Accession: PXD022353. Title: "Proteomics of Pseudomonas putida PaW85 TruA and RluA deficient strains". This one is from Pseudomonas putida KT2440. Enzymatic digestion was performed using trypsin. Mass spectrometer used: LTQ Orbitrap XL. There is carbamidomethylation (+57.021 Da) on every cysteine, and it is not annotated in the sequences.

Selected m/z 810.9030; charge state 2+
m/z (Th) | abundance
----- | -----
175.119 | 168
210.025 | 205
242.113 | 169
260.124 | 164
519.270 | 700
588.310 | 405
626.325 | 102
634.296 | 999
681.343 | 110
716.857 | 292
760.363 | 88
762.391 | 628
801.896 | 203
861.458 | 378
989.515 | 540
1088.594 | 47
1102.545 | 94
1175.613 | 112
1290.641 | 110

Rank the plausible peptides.
TSAADSVQVKN[Deamidated]GGMVR, 0.99

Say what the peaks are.
175.119: y1
242.113: b3-H2O
260.124: b3
519.270: y5
588.310: y11++
634.296: y6
681.343: y13++
716.857: y14++
762.391: y7
801.896: precursor-H2O++
861.458: y8
989.515: y9
1088.594: y10
1102.545: b11
1175.613: y11
1290.641: y12

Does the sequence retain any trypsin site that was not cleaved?
Missed cleavage count: 1; located after K10.